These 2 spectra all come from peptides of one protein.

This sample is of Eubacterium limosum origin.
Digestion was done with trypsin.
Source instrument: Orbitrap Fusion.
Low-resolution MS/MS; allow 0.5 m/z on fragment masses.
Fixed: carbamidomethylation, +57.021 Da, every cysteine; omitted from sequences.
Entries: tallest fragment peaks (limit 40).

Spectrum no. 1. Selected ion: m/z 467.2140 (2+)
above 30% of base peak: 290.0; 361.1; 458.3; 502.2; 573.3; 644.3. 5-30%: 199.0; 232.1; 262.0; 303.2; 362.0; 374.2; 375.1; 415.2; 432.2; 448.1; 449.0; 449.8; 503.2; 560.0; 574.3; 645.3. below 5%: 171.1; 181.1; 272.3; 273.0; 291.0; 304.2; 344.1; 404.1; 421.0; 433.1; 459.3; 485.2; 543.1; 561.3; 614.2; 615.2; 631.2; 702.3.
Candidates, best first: {"CEAAQAAGR": "99%"}
Identified fragments:
mz,ion
232.1,y2 +GR
303.2,y3 +A
374.2,y4 +A
502.2,y5 +Q
573.3,y6 +A
644.3,y7 +A
290.0,b2 +CE
361.1,b3 +A
432.2,b4 +A
631.2,b6 +QA
702.3,b7 +A
485.2,y5-NH3
543.1,b5-NH3
614.2,b6-NH3
262.0,a2
458.3,parent-H2O^2
362.0,b3+i
375.1,y4+i
433.1,b4+i
503.2,y5+i
574.3,y6+i
615.2,b6-NH3+i
645.3,y7+i

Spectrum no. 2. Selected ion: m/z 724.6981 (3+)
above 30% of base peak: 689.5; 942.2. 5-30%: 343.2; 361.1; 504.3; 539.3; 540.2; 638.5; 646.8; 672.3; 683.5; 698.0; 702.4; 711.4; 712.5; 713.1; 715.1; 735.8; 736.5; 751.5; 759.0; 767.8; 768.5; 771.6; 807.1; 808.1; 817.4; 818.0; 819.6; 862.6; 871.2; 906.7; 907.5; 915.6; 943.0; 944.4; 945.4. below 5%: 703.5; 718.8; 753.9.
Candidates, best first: {"CEAAQAAGRFDDEIVPVPVK": "99%"}
Identified fragments:
mz,ion
343.2,y3 +PVK
539.3,y5 +PV
638.5,y6 +V
751.5,y7 +I
735.8,y13^2
771.6,y14^2 +A
807.1,y15^2 +A
871.2,y16^2 +Q
942.2,y18^2 +AA
361.1,b3 +CEA
646.8,b12^2
711.4,b13^2 +E
767.8,b14^2 +I
817.4,b15^2 +V
702.4,b13-H2O^2 or b7
906.7,y17^2 or b17-H2O^2
540.2,y5+i

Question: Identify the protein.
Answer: Acetyl-CoA acetyltransferase (B2M23_01195, A0AAC9QRC8).

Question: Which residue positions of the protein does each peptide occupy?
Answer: CEAAQAAGR (187-195), CEAAQAAGRFDDEIVPVPVK (187-206).

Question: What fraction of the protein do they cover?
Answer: 20/393 residues (5%).